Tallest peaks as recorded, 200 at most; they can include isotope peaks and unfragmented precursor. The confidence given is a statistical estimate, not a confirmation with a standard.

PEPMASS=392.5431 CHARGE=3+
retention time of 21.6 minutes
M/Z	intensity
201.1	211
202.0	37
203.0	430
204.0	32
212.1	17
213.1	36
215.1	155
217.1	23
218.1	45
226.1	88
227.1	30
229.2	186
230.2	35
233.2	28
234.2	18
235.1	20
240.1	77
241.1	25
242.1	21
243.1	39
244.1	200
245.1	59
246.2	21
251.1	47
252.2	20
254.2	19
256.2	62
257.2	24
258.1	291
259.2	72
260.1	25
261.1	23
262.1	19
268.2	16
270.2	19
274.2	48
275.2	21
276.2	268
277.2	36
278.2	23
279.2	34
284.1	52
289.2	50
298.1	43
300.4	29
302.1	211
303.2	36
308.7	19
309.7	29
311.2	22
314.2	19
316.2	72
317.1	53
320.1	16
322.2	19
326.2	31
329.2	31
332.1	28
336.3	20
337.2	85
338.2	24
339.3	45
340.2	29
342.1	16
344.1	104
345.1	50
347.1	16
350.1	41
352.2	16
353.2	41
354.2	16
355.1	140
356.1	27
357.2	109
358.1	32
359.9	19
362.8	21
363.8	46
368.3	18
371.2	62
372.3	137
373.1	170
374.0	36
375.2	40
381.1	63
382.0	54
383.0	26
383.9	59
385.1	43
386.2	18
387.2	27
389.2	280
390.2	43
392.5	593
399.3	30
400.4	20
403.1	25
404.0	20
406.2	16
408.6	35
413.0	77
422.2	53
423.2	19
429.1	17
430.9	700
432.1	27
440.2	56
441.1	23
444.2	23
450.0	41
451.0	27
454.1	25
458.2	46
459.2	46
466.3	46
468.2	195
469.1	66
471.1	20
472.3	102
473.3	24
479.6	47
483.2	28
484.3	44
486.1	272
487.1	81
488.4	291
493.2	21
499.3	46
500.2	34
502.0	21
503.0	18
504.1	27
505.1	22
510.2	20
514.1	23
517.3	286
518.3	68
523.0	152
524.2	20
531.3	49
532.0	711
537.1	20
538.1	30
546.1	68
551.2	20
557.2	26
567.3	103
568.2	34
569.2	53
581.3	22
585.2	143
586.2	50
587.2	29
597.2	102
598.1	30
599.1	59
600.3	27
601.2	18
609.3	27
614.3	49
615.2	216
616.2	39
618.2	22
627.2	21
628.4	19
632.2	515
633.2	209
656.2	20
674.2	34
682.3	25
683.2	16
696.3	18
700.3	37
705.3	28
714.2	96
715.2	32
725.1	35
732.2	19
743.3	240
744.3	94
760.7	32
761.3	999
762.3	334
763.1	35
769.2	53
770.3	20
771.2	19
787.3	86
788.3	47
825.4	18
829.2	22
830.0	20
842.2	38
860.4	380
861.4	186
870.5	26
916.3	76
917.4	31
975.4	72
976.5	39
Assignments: 201.1 b2+, 258.1 y2-H2O+, 276.2 y2+, 355.1 y9+++, 372.3 y6-H2O++ or y3-NH3+, 389.2 y3+, 390.2 y3+ isotope, 430.9 y7++, 488.4 y8++, 517.3 y4+, 518.3 y4+ isotope, 532.0 y9++, 632.2 y5+, 633.2 y5+ isotope, 743.3 y6-H2O+, 744.3 y6-H2O+ isotope, 761.3 y6+, 762.3 y6+ isotope, 787.3 b7+, 788.3 b7+ isotope, 860.4 y7+, 861.4 y7+ isotope
Candidate sequences:
1) ISDVEDKIEK	99%
PTMs: none
Molecular formula: C50H86N12O20
Monoisotopic mass: 1174.6081 Da
Explained intensity: 42%
Protein match: Protein YwqH (ywqH, P96720)
Residues: 18-27
Taxon: Bacillus subtilis
Neutral mass: 1174.607 Da
Residues the ladder does not order: E9-K10

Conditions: Organism(s): Bacillus subtilis subsp. subtilis NCIB 3610 = ATCC 6051 = DSM 10. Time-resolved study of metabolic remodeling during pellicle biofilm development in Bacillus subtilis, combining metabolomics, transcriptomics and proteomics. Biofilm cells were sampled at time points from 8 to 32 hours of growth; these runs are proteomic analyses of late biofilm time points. Recorded for this sample: strain: NCIB 3610; material: pellicle biofilm cells; time: 32 h. Proteins were digested with trypsin. Fragmentation | HCD. MS2 resolution: low (0.5 m/z tolerance).